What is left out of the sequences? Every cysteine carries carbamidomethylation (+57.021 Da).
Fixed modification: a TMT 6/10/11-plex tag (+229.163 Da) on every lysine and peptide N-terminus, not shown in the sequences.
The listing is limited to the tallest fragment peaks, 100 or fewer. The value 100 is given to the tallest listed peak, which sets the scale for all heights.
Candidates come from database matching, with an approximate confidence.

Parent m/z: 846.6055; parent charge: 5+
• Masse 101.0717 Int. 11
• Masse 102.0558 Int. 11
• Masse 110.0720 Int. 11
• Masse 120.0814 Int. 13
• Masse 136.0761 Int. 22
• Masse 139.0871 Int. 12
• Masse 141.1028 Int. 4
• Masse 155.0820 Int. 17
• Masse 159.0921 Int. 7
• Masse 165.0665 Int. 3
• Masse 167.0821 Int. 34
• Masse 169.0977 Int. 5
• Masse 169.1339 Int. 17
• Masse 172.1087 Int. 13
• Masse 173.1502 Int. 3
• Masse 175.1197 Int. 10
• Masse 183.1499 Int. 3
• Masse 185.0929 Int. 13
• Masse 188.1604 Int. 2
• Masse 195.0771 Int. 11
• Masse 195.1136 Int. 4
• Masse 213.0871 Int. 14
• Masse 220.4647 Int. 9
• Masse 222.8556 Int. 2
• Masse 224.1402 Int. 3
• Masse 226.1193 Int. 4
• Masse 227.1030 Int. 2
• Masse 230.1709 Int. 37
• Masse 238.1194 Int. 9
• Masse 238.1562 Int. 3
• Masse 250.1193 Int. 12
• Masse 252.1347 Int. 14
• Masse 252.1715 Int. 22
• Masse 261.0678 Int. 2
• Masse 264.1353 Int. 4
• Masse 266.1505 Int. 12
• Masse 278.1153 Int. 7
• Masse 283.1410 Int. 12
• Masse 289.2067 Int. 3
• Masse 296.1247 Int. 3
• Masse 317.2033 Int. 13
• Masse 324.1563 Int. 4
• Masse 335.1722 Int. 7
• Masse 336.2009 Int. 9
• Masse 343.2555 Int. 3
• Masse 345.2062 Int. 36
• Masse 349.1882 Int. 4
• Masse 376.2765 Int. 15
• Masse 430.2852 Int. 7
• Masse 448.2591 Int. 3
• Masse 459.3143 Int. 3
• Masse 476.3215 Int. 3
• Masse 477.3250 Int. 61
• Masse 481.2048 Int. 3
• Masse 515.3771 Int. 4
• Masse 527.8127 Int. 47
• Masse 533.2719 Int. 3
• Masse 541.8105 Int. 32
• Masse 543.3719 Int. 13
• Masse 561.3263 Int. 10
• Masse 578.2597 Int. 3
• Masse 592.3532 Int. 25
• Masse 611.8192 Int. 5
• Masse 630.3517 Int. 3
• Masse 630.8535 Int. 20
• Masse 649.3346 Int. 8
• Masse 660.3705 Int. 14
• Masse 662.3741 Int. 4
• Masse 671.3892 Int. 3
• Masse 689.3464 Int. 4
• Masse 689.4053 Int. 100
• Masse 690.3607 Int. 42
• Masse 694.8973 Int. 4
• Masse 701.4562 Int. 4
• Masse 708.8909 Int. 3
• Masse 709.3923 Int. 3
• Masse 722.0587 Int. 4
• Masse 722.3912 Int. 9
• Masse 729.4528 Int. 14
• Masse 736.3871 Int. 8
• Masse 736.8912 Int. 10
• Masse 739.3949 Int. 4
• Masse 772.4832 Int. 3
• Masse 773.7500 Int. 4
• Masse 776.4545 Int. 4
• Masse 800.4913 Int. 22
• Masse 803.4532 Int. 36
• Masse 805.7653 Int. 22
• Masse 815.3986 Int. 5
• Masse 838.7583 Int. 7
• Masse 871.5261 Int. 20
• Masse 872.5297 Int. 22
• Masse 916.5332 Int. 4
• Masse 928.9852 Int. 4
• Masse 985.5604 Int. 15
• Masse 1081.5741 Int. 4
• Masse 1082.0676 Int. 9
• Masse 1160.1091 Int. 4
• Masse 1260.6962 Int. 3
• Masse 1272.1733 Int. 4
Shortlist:
1. SPFEIIS[Phospho]PPAS[Phospho]PPEMTGQRVPSAPGQES[Phospho]PVPDTK [favoured, 65%]
2. SPFEIIS[Phospho]PPAS[Phospho]PPEMTGQRVPS[Phospho]APGQESPVPDTK [outside chance, 10%]
3. SPFEIIS[Phospho]PPAS[Phospho]PPEMT[Phospho]GQRVPSAPGQESPVPDTK [outside chance, 5%]
From protein: Microtubule-associated protein 1A (Map1a, Q9QYR6)
Taxon: Mus musculus
Observed mass: 4227.991 Da
Matched peaks under the best match:
689.41,y(4)
477.33,y(2)
230.17,cleaved tag
345.21,y(4)++
803.45,b(5)
592.35,y(3)
376.28,y(1)
985.56,b(7)-H3PO4
317.20,b(1)
120.08,Imm-F
283.14,int PGQ
266.15,int PPA
102.06,Imm-E
101.07,Imm-Q
561.33,b(3)
336.20,y(4)-H2O++
1082.07,y(19)-H3PO4++ 13C
226.12,int APG
1081.57,y(19)-H3PO4++
324.16,int PPE
916.53,b(6)
671.39,y(4)-H2O
459.31,y(2)-H2O
289.21,a(1)

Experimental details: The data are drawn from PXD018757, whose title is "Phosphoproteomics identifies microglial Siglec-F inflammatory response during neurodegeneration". Derived from Mus musculus. Conditions of this sample: method: TMT labelled, phosphopeptide enrichment, LC-MS/MS. Proteolytic enzyme: trypsin. For these spectra the fragmentation method was HCD.